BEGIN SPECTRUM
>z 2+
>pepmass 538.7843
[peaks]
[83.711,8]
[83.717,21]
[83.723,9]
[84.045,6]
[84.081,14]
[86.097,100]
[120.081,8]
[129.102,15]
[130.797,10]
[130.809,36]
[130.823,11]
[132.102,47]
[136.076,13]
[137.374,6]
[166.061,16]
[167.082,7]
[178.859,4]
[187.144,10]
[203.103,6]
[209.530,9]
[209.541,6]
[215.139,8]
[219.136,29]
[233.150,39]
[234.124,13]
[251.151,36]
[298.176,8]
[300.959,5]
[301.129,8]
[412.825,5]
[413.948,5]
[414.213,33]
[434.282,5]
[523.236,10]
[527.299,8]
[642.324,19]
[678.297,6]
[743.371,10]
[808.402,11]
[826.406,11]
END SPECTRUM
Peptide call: IHYLDTTTL [0.99]
Modifications: none; Formula: C49H77N11O16; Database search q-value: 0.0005; Observed mass: 1075.554 Da; Order not fixed by the main ion series: I1-H2
Assignments: 86.097 = Imm-L/I, 132.102 = y1, 136.076 = Imm-Y, 203.103 = internal TT, 215.139 = y2-H2O, 233.150 = y2, 251.151 = b2, 301.129 = internal HY, 414.213 = b3, 527.299 = b4, 642.324 = b5, 743.371 = b6, 808.402 = y7-H2O

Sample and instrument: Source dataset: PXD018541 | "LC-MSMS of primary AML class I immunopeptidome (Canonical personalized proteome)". Sample from Homo sapiens. Recorded for this sample: material: leukemic blasts; clinical group: acute myeloid leukemia; extract: MHC class I peptides. Sample preparation did not include digestion with a protease. Recorded on Q Exactive HF.